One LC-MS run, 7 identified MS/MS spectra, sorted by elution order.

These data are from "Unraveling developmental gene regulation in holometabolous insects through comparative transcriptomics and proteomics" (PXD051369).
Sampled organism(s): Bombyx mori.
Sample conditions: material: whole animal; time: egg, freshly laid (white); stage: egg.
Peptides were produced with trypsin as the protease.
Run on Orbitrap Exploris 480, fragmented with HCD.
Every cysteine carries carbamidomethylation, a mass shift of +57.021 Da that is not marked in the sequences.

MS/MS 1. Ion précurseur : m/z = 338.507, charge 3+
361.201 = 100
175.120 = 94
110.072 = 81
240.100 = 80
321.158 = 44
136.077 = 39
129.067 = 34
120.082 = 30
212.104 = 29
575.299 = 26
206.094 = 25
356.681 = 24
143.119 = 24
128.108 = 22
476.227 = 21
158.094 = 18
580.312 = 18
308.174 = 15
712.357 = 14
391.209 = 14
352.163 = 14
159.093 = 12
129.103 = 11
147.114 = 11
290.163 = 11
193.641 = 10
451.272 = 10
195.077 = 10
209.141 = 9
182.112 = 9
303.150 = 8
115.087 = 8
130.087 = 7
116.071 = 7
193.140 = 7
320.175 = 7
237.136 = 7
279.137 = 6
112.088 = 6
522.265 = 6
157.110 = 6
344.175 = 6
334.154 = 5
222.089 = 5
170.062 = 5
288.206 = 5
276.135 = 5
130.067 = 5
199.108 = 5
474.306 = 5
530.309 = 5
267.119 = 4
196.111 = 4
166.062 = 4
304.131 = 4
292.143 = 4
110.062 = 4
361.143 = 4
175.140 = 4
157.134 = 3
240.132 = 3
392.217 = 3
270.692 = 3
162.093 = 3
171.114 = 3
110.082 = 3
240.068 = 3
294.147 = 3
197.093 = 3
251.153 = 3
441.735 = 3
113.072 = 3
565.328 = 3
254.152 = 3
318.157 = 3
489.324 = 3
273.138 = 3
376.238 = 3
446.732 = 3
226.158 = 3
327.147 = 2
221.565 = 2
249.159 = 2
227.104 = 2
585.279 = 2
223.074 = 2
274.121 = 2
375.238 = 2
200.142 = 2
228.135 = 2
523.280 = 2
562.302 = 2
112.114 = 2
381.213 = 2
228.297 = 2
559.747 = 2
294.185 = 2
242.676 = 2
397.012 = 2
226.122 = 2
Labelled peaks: y1 at 175.120, y2 at 361.201, y3 at 476.227, y4 at 575.299, y5 at 712.357, y5^2 at 356.681, y7^2 at 441.735, y1-H2O at 157.110, y1-NH3 at 158.094, y2-NH3 at 344.175, b6-H2O^2 at 318.157, int. GIH at 308.174, int. HVD at 352.163, imm H at 110.072, imm R-NH3 at 112.088, imm W at 159.093
Best match: MGIHVDWR - near certain, 99%
Theoretical neutral mass: 1012.4913 Da | Bonds covered: 6 of 7 | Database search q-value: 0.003 | Residues the ladder does not order: G2-I3

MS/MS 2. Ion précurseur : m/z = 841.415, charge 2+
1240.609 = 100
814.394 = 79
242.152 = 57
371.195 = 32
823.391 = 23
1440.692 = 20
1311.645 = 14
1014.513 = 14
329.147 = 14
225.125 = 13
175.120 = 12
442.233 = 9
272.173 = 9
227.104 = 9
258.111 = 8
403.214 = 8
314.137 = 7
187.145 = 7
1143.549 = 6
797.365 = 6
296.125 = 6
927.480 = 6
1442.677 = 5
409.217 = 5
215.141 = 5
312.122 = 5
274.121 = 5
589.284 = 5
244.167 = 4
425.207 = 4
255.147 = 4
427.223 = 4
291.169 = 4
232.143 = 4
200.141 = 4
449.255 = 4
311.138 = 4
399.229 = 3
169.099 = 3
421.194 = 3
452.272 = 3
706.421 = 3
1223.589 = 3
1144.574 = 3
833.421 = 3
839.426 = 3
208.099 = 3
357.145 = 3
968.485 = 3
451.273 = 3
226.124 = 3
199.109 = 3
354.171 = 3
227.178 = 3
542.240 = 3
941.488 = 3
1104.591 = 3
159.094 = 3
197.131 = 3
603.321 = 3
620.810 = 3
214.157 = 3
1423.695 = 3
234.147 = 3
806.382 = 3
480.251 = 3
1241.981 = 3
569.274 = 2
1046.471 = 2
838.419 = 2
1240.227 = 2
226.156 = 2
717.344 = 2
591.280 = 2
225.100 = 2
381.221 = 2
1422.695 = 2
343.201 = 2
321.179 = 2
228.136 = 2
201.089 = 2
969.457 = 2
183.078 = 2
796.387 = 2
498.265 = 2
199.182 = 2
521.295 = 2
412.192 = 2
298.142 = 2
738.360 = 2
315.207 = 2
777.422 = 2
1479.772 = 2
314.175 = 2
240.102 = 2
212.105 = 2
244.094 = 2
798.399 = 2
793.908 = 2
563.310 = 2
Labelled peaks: y1 at 175.120, y2 at 272.173, y3 at 403.214, y5 at 589.284, y6 at 717.344, y7 at 814.394, y8 at 927.480, y9 at 1014.513, y10 at 1143.549, y11 at 1240.609, y11^2 at 620.810, y12 at 1311.645, y13 at 1440.692, b2 at 242.152, b3 at 371.195, b4 at 442.233, y2-NH3 at 255.147, y7-H2O at 796.387, y7-NH3 at 797.365, y11-NH3 at 1223.589, b2-NH3 at 225.125, b3-NH3 at 354.171, b4-NH3 at 425.207, a2 at 214.157, a3 at 343.201, int. AP at 169.099, int. EA-H2O at 183.078, int. PE-CO at 199.109, int. EA at 201.089, int. PE at 227.104, int. QE-H2O at 240.102, int. QE at 258.111, int. PES-H2O at 296.125, int. EAP at 298.142, int. QEA-H2O at 311.138, int. PES at 314.137, int. QEA at 329.147, int. PESI at 427.223
Best match: LQEAPESIPQGEMPR - near certain, 99%
Theoretical neutral mass: 1680.8141 Da | Bonds covered: 12 of 14 | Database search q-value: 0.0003 | Residues the ladder does not order: L1-Q2, G11-E12

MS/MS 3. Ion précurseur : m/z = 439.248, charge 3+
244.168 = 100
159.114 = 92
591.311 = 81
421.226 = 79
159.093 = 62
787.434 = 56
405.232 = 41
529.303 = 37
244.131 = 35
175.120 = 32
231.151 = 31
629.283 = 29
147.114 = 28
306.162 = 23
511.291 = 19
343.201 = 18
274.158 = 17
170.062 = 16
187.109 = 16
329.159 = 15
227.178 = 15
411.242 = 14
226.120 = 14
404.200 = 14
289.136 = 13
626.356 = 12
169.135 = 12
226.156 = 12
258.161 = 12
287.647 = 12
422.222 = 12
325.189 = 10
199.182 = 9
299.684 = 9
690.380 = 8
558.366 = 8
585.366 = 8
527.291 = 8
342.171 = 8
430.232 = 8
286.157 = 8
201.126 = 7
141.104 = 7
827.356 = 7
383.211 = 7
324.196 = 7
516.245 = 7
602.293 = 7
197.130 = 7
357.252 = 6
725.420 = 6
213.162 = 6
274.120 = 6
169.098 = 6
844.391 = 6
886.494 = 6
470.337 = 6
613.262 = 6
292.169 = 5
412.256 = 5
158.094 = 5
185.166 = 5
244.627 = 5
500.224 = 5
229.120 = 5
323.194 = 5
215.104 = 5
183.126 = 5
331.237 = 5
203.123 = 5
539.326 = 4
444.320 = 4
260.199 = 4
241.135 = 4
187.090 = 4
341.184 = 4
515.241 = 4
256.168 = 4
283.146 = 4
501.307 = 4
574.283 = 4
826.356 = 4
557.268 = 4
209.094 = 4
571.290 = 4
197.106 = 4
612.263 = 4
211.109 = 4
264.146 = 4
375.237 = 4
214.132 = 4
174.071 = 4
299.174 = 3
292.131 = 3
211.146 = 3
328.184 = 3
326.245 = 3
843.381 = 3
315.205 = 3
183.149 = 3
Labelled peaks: y1 at 175.120, y2 at 306.162, y3 at 405.232, y4 at 591.311, y5 at 690.380, y6 at 787.434, y7 at 886.494, b2 at 187.109, b4 at 430.232, b5 at 529.303, b6 at 626.356, b7 at 725.420, y1-NH3 at 158.094, y2-NH3 at 289.136, y4-NH3 at 574.283, y4-NH3^2 at 287.647, b2-H2O at 169.098, b5-H2O at 511.291, a2 at 159.114, a5 at 501.307, int. VP-CO at 169.135, int. VP at 197.130, int. VD at 215.104, int. DK at 244.131, int. VW-CO at 258.161, int. VW at 286.157, int. VDK at 343.201, int. PVW at 383.211, imm W at 159.093
Best match: SVDKVPVWVMR - near certain, 99%
Theoretical neutral mass: 1314.7118 Da | Bonds covered: 8 of 10 | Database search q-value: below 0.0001 | Residues the ladder does not order: S1-V2, D3-K4
Probably co-isolated: GRDWNVDLIPK, charge 3, m/z 438.24; its peaks: y1 at 147.114, b2 at 214.132, y2 at 244.168, b3 at 329.159, y3 at 357.252, y4 at 470.337, b4 at 515.241, y5 at 585.366, b5 at 629.283, b7 at 843.381

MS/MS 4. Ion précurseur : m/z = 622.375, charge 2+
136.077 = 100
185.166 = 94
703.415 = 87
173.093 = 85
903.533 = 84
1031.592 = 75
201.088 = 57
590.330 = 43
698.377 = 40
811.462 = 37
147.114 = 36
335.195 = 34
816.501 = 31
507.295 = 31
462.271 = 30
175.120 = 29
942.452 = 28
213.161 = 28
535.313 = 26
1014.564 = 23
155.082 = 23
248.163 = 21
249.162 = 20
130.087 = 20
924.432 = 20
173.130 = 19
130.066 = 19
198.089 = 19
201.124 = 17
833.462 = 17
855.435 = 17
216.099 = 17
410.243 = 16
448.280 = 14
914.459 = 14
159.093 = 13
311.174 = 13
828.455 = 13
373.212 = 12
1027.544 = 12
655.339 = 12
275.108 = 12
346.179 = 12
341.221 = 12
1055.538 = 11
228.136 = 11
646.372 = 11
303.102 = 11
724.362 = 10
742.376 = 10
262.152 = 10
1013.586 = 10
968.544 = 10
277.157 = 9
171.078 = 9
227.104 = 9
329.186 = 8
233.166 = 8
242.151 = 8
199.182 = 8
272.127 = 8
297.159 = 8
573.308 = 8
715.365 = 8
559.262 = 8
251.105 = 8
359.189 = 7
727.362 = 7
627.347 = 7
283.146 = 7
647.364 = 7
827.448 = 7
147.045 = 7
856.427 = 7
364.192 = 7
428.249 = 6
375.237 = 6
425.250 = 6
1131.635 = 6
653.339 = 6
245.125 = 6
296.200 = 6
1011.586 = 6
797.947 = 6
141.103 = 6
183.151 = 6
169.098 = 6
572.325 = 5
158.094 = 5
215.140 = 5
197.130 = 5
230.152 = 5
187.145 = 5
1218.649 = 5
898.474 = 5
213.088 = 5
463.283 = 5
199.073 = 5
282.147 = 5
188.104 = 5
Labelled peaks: y1 at 175.120, y2 at 262.152, y3 at 375.237, y4 at 462.271, y5 at 590.330, y6 at 703.415, y7 at 816.501, y8 at 903.533, y9 at 1031.592, b2 at 213.161, b3 at 341.221, b4 at 428.249, y1-NH3 at 158.094, y2-NH3 at 245.125, y5-H2O at 572.325, y5-NH3 at 573.308, y9-H2O at 1013.586, y9-NH3 at 1014.564, y9-H2O^2 at 507.295, b4-H2O at 410.243, a2 at 185.166, int. QSI-H2O at 311.174, int. QSI at 329.186
Best match: LVQSILQSISR - near certain, 99%
Theoretical neutral mass: 1242.7296 Da | Bonds covered: 9 of 10 | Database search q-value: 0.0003 | Residues the ladder does not order: L1-V2

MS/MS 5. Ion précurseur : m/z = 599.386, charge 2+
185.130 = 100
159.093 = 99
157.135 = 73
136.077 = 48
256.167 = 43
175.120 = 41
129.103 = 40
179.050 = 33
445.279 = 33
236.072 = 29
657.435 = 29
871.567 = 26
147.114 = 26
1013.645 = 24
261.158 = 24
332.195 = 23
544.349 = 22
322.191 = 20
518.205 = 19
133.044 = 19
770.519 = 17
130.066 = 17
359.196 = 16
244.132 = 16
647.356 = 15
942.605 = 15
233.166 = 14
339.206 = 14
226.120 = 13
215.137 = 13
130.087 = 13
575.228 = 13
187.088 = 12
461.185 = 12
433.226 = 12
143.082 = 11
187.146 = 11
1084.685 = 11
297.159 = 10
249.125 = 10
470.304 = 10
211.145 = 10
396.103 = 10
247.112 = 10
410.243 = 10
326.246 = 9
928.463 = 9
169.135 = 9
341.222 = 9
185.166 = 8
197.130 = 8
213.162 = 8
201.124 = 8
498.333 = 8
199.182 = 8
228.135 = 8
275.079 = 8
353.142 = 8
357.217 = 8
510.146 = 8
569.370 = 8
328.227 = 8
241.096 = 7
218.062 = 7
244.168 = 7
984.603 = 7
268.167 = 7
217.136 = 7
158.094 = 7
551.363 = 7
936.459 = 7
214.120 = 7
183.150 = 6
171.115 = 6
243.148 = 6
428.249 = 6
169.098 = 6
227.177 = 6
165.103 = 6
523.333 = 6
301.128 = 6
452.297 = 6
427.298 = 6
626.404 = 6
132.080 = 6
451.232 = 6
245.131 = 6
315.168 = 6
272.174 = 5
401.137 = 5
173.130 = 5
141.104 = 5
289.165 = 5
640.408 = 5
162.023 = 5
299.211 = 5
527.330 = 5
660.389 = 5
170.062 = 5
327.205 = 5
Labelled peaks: y1 at 147.114, y2 at 261.158, y3 at 332.195, y4 at 445.279, y5 at 544.349, y6 at 657.435, y7 at 770.519, y8 at 871.567, y9 at 942.605, y10 at 1013.645, y11 at 1084.685, b2 at 185.130, b3 at 256.167, b4 at 327.205, b5 at 428.249, y1-H2O at 129.103, y1-NH3 at 130.087, y2-H2O at 243.148, y2-NH3 at 244.132, y3-NH3 at 315.168, y6-NH3 at 640.408, b5-H2O at 410.243, b6-H2O at 523.333, a2 at 157.135, a4 at 299.211, int. AAA at 214.120, int. LLV at 326.246, int. TLL at 328.227, int. AATL at 357.217
Best match: LAAATLLVLANK - near certain, 99%
Theoretical neutral mass: 1196.7493 Da | Bonds covered: 11 of 11 | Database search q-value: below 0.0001 | Residues the ladder does not order: none

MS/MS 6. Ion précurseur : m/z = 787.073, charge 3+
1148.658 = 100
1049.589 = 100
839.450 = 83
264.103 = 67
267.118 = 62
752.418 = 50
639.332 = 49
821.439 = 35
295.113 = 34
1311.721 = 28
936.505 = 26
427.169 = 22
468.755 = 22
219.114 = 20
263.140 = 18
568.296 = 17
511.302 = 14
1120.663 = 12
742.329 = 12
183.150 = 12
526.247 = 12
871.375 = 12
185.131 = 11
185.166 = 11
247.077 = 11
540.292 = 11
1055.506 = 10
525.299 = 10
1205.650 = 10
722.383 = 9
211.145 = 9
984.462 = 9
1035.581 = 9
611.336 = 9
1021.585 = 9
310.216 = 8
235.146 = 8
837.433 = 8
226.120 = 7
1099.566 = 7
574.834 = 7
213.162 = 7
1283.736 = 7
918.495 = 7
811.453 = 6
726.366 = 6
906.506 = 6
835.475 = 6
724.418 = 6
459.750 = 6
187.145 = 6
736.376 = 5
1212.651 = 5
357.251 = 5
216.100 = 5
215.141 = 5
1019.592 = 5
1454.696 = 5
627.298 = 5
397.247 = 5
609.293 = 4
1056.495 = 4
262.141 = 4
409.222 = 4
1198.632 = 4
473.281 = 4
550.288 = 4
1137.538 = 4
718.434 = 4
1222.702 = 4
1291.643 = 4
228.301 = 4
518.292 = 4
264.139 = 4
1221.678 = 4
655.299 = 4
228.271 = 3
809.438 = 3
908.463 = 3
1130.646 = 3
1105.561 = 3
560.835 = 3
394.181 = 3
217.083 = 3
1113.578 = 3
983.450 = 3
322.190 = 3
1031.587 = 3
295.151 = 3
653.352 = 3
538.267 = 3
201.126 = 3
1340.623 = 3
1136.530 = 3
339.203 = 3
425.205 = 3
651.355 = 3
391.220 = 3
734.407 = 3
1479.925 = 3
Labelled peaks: y2 at 262.141, y3 at 425.205, y4 at 526.247, y5 at 655.299, y6 at 742.329, y7 at 871.375, y8 at 984.462, y9 at 1055.506, y12 at 1340.623, b2 at 185.131, b7 at 722.383, b8 at 835.475, b9 at 906.506, b10 at 1019.592, b12 at 1205.650, b16^2 at 809.438, y10-H2O at 1136.530, y10-NH3 at 1137.538, b18-H2O^2 at 908.463
Best match: ALLADTHLALGEVALESETYDK - very likely, 90%
Theoretical neutral mass: 2358.1955 Da | Bonds covered: 14 of 21 | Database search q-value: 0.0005 | Residues the ladder does not order: A1-L2, L3-H7, G11-E12, D21-K22

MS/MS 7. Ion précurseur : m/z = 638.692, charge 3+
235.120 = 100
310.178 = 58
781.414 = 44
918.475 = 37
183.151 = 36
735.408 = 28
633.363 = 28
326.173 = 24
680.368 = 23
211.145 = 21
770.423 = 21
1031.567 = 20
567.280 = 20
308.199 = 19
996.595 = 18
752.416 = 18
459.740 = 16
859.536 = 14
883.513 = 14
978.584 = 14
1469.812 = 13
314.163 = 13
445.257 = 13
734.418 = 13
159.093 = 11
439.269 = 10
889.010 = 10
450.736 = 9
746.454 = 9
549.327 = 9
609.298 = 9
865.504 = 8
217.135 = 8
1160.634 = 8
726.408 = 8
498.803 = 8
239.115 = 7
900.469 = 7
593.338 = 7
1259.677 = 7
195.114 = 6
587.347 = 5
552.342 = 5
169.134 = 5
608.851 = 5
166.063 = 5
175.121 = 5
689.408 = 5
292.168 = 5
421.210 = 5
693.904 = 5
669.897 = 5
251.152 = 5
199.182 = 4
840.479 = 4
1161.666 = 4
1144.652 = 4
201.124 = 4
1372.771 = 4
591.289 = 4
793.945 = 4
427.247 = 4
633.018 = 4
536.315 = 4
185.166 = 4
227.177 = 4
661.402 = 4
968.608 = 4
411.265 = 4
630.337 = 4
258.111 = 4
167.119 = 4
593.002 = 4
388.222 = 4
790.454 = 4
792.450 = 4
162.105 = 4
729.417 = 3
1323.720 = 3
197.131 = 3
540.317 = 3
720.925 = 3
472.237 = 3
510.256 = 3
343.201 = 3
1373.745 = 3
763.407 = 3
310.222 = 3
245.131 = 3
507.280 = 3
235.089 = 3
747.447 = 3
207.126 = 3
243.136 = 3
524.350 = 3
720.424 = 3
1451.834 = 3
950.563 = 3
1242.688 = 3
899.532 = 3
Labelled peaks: y2 at 310.178, y4 at 510.256, y5 at 567.280, y6 at 680.368, y7 at 781.414, y8 at 918.475, y8^2 at 459.740, y9 at 1031.567, y10 at 1144.652, y11 at 1259.677, y11^2 at 630.337, y12 at 1372.771, y13 at 1469.812, y13^2 at 735.408, y15^2 at 840.479, y16^2 at 889.010, y16^3 at 593.002, b2 at 235.120, b4 at 445.257, b7 at 770.423, b8 at 883.513, b9 at 996.595, b9^2 at 498.803, y2-H2O at 292.168, y3-H2O at 421.210, y7-H2O at 763.407, y8-H2O at 900.469, y8-H2O^2 at 450.736, y9-H2O^2 at 507.280, y13-H2O^2 at 726.408, b3-H2O at 314.163, b4-H2O at 427.247, b7-H2O at 752.416, b8-H2O at 865.504, b9-H2O at 978.584, b11-H2O^2 at 608.851, b13-H2O^2 at 693.904, b14-H2O^2 at 729.417, b15-H2O^2 at 793.945, a2 at 207.126, parent-NH3^3 at 633.018, int. PP-CO at 167.119, int. PL-CO at 183.151, int. PP at 195.114, int. IL-CO at 199.182, int. PL at 211.145, int. IL at 227.177, int. HT at 239.115, int. LH at 251.152, int. GAE at 258.111, int. PPL at 308.199, int. PLD at 326.173, int. TLGA at 343.201, int. PLPLD at 536.315, int. PLDIL at 552.342, int. PPLPLD at 633.363, int. PLDILH at 689.408, y16^3 iso1 at 593.338
Best match: HPPLPLDILHTLGAEYK - near certain, 99%
Theoretical neutral mass: 1913.0411 Da | Bonds covered: 13 of 16 | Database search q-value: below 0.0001 | Residues the ladder does not order: P3-L4, A14-E15, Y16-K17